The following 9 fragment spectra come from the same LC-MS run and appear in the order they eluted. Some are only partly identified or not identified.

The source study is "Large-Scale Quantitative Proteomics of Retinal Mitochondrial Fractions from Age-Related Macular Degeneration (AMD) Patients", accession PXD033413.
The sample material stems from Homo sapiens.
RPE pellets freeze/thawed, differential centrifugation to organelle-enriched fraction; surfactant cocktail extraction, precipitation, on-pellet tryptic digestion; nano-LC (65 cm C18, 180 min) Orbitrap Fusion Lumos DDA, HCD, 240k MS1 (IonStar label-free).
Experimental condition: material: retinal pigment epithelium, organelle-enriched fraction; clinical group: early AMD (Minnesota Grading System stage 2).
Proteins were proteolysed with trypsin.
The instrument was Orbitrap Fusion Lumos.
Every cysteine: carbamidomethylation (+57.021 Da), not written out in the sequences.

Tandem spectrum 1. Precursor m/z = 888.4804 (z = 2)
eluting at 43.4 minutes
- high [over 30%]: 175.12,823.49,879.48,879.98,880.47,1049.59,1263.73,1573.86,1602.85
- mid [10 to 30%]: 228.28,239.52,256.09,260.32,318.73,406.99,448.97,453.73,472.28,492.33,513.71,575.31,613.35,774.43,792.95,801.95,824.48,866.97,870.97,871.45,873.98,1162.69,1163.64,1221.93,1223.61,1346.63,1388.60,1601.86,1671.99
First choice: SSPSHTISRPIPMPIR - 60%
Fragment assignments:
175.12	y1
613.35	y5
823.49	y7
1163.64	b11
1601.86	b15
1049.59	y9-17
1162.69	y10-17
1263.73	y11-17
792.95	y14-17^2+
1573.86	a15
879.48	parent-18^2+
879.98	parent-17^2+

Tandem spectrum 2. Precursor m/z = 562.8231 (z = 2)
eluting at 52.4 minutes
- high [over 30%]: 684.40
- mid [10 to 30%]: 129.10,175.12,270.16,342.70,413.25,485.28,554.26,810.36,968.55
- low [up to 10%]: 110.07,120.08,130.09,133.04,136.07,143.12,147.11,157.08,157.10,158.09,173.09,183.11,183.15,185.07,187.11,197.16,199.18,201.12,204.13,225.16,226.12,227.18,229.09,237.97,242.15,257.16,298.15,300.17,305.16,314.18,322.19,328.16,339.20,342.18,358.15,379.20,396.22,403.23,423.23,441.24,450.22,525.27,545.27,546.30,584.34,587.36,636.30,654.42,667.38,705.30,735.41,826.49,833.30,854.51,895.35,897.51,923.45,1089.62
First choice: GVGGGIPPITTR - 99%
Modified residues: none; Mass error: -2.9 ppm; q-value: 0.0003; Species: Homo sapiens
Fragment assignments:
175.12	y1
587.36	y5
684.40	y6
342.70	y6^2+
854.51	y8
968.55	y10
157.10	b2
328.16	b5
441.24	b6
158.09	y1-17
667.38	y6-17
423.23	b6-18
129.10	a2
300.17	a5
413.25	a6

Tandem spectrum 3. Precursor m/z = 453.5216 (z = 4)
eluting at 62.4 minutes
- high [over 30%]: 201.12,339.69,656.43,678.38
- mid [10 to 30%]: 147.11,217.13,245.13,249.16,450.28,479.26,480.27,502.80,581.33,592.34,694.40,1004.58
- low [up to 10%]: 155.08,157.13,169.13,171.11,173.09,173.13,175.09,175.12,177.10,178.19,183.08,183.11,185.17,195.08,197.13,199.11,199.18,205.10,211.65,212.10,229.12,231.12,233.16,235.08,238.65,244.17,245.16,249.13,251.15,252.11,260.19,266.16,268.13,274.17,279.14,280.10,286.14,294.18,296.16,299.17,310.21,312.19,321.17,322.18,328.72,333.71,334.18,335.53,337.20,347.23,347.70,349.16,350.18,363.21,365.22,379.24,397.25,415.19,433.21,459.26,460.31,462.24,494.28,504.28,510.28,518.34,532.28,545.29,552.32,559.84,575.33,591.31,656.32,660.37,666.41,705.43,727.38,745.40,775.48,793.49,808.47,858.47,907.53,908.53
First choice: KHLAPFLPNHPVISLK - 99%
Modified residues: none; Mass error: -2.5 ppm; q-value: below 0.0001; Species: Homo sapiens
Fragment assignments:
147.11	y1
260.19	y2
347.23	y3
460.31	y4
656.43	y6
328.72	y6^2+
793.49	y7
397.25	y7^2+
907.53	y8
1004.58	y9
502.80	y9^2+
335.53	y9^3+
266.16	b2
379.24	b3
450.28	b4
274.17	b5^2+
694.40	b6
347.70	b6^2+
775.48	y7-18
494.28	y9-17^2+
249.13	b2-17
217.13	b4-17^2+
666.41	a6
310.21	internal PVI
322.18	internal HLA
349.16	internal PNH
462.24	internal LPNH
545.29	internal PNHPV
908.53	y8 13C

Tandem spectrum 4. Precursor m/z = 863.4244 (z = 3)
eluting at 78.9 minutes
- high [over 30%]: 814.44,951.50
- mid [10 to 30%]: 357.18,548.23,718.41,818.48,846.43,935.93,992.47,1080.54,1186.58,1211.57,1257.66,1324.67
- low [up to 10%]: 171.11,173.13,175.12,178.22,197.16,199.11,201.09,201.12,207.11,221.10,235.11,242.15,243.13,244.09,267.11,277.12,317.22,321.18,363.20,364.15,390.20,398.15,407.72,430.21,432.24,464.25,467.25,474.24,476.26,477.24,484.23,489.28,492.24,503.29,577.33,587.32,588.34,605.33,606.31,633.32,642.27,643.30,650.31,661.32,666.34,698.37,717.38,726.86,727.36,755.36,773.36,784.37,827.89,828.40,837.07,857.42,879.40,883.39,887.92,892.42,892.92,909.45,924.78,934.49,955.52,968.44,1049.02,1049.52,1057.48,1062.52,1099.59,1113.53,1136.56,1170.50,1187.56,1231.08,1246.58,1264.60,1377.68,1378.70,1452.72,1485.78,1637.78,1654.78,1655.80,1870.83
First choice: KSFELLSESDGALMEHPEVSQVR - 99%
Modified residues: none; Mass error: -2.9 ppm; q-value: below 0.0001; Species: Homo sapiens
Fragment assignments:
175.12	y1
489.28	y4
588.34	y5
717.38	y6
814.44	y7
407.72	y7^2+
951.50	y8
476.26	y8^2+
1080.54	y9
1211.57	y10
1324.67	y11
698.37	y12^2+
1452.72	y13
726.86	y13^2+
784.37	y14^2+
1654.78	y15
827.89	y15^2+
892.42	y16^2+
1870.83	y17
935.93	y17^2+
992.47	y18^2+
1049.02	y19^2+
1113.53	y20^2+
363.20	b3
492.24	b4
605.33	b5
718.41	b6
934.49	b8
1136.56	b10
1264.60	b12
1377.68	b13
1637.78	b15
887.92	b16^2+
467.25	y8-18^2+
1062.52	y9-18
1378.70	y12-17
199.11	b2-17
474.24	b4-18
587.32	b5-18
1246.58	b12-18
879.40	b16-17^2+
464.25	a4
577.33	a5
857.42	parent-18^3+
173.13	internal LS-28
201.12	internal LS
207.11	internal SF-28
235.11	internal SF
242.15	internal GAL
243.13	internal EL
244.09	internal DGA
267.11	internal EH
277.12	internal FE
357.18	internal DGAL
364.15	internal SFE
390.20	internal FEL
398.15	internal MEH
503.29	internal FELL
727.36	y13^2+ 13C
828.40	y15^2+ 13C
892.92	y16^2+ 13C
1049.52	y19^2+ 13C

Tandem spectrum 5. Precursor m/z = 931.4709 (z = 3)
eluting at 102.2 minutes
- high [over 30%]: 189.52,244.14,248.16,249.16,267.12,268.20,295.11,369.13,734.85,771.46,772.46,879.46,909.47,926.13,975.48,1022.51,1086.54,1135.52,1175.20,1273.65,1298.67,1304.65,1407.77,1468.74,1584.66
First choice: SRPVIIQELENQHLCPEQMLETK - 90%
Modified residues: only the fixed ones; Mass error: -3.2 ppm; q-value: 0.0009; Species: Homo sapiens
Fragment assignments:
248.16	y2
975.48	y8
1135.52	y9
1407.77	b12
909.47	b15^2+
1022.51	b17^2+
1086.54	b18^2+

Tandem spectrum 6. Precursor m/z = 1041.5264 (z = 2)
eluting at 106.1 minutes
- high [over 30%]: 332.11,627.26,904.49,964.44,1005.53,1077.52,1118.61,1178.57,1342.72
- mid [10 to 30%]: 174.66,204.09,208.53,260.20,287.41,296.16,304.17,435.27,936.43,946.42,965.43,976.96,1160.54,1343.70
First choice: [Gln->pyro-Glu]-QLASEDISHITPTQGFNIK - 90%
Modified residues: cyclisation to pyroglutamate on the N-terminus; Mass error: -2.3 ppm; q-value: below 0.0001; Species: Homo sapiens
Fragment assignments:
260.20	y2
904.49	y8
1005.53	y9
1118.61	y10
1342.72	y12
296.16	b3
627.26	b6
964.44	b9
1077.52	b10
1178.57	b11
946.42	b9-18
1160.54	b11-18
332.11	internal SED

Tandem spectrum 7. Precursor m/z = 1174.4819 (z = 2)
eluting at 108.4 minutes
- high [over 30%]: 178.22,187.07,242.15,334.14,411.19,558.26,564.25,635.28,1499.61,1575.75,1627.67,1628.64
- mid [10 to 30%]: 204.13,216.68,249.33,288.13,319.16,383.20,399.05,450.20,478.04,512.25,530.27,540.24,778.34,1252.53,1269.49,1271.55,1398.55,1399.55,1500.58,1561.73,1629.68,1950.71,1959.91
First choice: [Gln->pyro-Glu]-QIGEFYGATECNCSIANMDGK - 99%
Modified residues: cyclisation to pyroglutamate on the N-terminus; Mass error: -2.7 ppm; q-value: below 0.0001; Species: Homo sapiens
Fragment assignments:
204.13	y2
319.16	y3
450.20	y4
564.25	y5
635.28	y6
1269.49	y11
1398.55	y12
1499.61	y13
1627.67	y15
411.19	b4
558.26	b5
778.34	b7
540.24	b5-18
187.07	internal GE
334.14	internal GEF
1399.55	y12 13C

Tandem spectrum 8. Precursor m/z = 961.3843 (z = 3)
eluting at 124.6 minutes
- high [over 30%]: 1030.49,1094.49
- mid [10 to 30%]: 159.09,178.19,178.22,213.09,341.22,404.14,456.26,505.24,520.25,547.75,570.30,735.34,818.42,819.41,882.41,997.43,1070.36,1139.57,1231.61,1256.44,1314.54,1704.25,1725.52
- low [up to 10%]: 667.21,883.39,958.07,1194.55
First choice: DGSDYEGWCWPGSAGYPDFTNPTM[Oxidation]R - 90%
Modified residues: oxidation on M24; Mass error: -2.6 ppm; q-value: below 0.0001; Species: Homo sapiens
Fragment assignments:
520.25	y4
735.34	y6
882.41	y7
997.43	y8
1094.49	y9
547.75	y9^2+
667.21	b6
1070.36	b9
1256.44	b10
456.26	y4-64
570.30	y5-64
818.42	y7-64
1030.49	y9-64
213.09	internal PD
404.14	internal GWC
159.09	imm W

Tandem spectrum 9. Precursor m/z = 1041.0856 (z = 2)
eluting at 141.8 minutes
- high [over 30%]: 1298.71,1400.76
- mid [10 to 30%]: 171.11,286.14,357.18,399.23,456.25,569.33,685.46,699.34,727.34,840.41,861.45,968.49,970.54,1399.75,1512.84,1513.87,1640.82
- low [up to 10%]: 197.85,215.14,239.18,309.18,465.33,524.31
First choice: AVLDGLLTPAECGVLLQLAK - 90%
Modified residues: only the fixed ones; Mass error: -1.7 ppm; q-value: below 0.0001; Species: Homo sapiens
Fragment assignments:
685.46	y6
1298.71	y12
1399.75	y13
1512.84	y14
171.11	b2
399.23	b4
456.25	b5
569.33	b6
215.14	internal LT
286.14	internal LDG
1400.76	y13 13C